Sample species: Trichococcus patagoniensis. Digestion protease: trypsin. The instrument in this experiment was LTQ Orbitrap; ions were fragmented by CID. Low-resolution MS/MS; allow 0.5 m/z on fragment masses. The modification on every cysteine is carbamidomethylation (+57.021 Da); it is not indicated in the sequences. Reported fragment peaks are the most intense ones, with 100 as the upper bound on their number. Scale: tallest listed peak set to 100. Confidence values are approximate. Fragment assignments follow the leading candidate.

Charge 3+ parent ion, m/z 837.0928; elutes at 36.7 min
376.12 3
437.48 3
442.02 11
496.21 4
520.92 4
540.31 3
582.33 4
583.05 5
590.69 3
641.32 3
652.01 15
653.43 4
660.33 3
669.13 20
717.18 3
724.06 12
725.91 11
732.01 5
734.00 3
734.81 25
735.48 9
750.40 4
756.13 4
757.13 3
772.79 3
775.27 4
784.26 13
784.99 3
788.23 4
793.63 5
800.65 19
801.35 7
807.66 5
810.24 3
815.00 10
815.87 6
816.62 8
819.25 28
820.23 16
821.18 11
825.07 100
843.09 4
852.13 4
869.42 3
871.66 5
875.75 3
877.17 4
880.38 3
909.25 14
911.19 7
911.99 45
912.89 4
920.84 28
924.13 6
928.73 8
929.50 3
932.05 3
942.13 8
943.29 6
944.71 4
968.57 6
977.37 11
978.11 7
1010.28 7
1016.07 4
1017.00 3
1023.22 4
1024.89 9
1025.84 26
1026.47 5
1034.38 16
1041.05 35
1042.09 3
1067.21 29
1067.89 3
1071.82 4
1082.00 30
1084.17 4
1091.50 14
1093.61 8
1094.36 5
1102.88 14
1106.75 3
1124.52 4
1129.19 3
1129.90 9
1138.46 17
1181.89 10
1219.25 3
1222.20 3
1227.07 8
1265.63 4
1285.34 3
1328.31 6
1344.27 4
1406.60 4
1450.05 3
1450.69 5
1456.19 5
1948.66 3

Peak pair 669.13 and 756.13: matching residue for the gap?
Observed difference: 87.00. Matching residue: serine (S). Residue mass: 87.03.

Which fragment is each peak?
y4 376.12; y7 +ANY 724.06; y8 +Q 852.13; y9 +G 909.25; y10 +T 1010.28; y11 +N 1124.52; y15++ 734.81; y16++ +V 784.26; y18++ +SV 877.17; y19++ +S 920.84; y20++ +I 977.37; y21++ +N 1034.38; y22++ +I 1091.50; b5 442.02; b7 +NI 669.13; b8 +S 756.13; b10 +SV 942.13; b16++ 750.40; b17++ +T 800.65; b20++ +GQA 928.73; b22++ +NY 1067.21; b23++ +A 1102.88; y15-H2O++ 725.91; y19-H2O++ 911.99; y22-H2O++ 1082.00; y21-NH3++ or y21-H2O++ 1025.84; b24-H2O++ or b24-NH3++ 1129.90; b24++ or y23-H2O++ 1138.46; b25++ or y24-H2O++ 1181.89; b10 13C 943.29

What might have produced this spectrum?
AGSIINISSVVGETGNTGQANYAASK (99%)